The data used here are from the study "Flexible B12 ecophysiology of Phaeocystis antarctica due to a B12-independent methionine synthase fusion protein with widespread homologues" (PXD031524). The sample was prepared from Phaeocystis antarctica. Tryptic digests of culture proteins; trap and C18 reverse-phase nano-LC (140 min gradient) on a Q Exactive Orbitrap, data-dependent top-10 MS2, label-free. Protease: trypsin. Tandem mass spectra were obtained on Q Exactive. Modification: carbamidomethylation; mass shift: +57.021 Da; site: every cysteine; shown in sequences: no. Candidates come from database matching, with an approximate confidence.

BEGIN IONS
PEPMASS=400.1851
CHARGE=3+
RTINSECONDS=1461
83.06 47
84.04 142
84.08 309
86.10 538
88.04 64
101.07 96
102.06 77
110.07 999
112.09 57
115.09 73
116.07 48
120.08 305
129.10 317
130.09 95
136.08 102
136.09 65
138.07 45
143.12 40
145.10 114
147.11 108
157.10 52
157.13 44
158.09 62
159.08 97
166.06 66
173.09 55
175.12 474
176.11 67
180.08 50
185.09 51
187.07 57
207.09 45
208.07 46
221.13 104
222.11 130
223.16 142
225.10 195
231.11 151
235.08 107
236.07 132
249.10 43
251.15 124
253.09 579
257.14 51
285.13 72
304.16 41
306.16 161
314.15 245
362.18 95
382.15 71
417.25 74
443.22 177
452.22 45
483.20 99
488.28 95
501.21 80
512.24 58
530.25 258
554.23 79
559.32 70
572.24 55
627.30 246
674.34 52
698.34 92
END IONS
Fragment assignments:
m/z 110.07: imm. H
m/z 253.09: b2
m/z 175.12: y1
m/z 120.08: imm. F
m/z 530.25: y4
m/z 627.30: y5
m/z 314.15: y5^2
m/z 225.10: a2
m/z 443.22: y3
m/z 306.16: y2
m/z 222.11: y3^2
m/z 145.10: int. TA-CO
m/z 235.08: b2-H2O
m/z 483.20: b4-H2O
m/z 698.34: y6
m/z 501.21: b4
m/z 554.23: b5-H2O
m/z 285.13: int. HF
m/z 382.15: b3-H2O
m/z 88.04: a1
m/z 158.09: y1-NH3
m/z 512.24: y4-H2O
m/z 112.09: imm. R-NH3
m/z 173.09: int. TA
m/z 572.24: b5
m/z 157.10: int. PS-CO
m/z 257.14: int. HF-CO
m/z 185.09: int. PS
Shortlist:
* DHFTAPSHMR, 99%
PTMs: none
Molecular formula: C51H75N17O15S
Calculated monoisotopic mass: 1197.5349 Da
Error: -1.2 ppm
Explained intensity: 57%
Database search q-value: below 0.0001
Protein: KOW domain-containing protein (PANT1444_LOCUS5084, A0A7S0HHD8)
Neutral mass: 1197.533 Da
Stretches of unproven order: D1-H2, F3-T4